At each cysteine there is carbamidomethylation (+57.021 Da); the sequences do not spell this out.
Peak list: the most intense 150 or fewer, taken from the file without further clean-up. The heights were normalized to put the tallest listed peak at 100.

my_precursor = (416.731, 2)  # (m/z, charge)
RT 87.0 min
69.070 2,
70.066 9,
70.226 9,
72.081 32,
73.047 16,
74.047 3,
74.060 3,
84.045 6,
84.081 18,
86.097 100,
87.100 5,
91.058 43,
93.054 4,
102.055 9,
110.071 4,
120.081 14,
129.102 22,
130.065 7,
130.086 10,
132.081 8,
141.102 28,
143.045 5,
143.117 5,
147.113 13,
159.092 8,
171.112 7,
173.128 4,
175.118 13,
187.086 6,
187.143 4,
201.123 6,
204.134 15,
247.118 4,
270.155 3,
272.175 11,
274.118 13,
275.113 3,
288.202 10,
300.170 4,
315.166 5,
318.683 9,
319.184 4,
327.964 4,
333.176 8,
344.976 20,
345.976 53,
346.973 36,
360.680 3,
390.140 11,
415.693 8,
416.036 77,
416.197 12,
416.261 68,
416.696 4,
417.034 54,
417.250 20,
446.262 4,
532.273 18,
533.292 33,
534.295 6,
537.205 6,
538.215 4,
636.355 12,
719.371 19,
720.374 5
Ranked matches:
1) IWSLEGK: almost certain
PTMs: none; Molecular formula: C39H61N9O11; Theoretical neutral mass: 831.4491 Da; Bonds covered: 6 of 6; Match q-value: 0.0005; Protein match: Ribosome biogenesis protein WDR12 (WDR12, Q9GZL7); Residues: 125-131; Observed mass: 831.447 Da; Stretches of unproven order: none
Fragment annotation: 84.045 imm E-H2O, 84.081 imm K-NH3, 86.097 imm L/I, 87.100 imm L/I isotope, 102.055 imm E, 129.102 y(1)-H2O, 130.086 y(1)-NH3, 147.113 y(1), 159.092 imm W, 204.134 y(2), 272.175 a(2), 300.170 b(2), 315.166 y(3)-H2O, 333.176 y(3), 446.262 y(4), 533.292 y(5), 534.295 y(5) isotope, 719.371 y(6), 720.374 y(6) isotope

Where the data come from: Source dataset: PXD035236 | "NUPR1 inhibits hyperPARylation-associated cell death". Organism(s): Homo sapiens. Sample conditions: strain: MiaPaCa-2; material: cell lysate immunoprecipitate; genotype: GFP-NUPR1 overexpression; treatment: glucose starvation; time: 24 h; extract: anti-GFP immunoprecipitation (GFP-Trap). Enzymatic digestion was performed using trypsin. The instrument was Q Exactive Plus, and the fragmentation method was HCD.